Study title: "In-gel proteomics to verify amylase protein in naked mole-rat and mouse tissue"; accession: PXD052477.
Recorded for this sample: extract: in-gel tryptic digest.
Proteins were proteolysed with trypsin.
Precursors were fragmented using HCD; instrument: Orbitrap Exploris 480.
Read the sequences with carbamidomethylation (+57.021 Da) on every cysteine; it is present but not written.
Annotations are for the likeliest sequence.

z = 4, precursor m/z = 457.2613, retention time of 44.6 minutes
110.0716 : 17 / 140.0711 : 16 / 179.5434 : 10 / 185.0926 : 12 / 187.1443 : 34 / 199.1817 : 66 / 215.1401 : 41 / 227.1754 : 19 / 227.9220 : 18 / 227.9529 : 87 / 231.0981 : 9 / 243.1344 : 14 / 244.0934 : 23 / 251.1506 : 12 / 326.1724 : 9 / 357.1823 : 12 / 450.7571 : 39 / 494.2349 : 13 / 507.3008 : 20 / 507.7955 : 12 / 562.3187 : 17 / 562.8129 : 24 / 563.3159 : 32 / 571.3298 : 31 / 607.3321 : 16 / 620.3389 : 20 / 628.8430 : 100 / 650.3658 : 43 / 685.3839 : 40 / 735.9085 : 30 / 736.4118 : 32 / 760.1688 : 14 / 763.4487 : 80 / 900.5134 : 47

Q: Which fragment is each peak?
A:
  650.3658 y(5)
  763.4487 y(6) +L
  900.5134 y(7) +H
  450.7571 y(7)++
  507.3008 y(8)++ +L
  571.3298 y(9)++ +Q
  628.8430 y(10)++ +D
  735.9085 y(12)++ +TI
  227.1754 b(2) +LL
  685.3839 b(6)
  562.3187 y(9)-H2O++
  562.8129 y(9)-NH3++
  199.1817 a(2)
  187.1443 internal-TI-CO
  215.1401 internal-TI
  231.0981 internal-ET
  243.1344 internal-LE
  244.0934 internal-DQ
  251.1506 internal-LH
  494.2349 internal-DQLH
  110.0716 H immonium
  563.3159 y(9)-NH3++ 13C
  736.4118 y(12)++ 13C

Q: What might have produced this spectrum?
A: LLETIDQLHLEFAKR
How sure: 99%

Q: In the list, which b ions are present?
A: b2 and b6.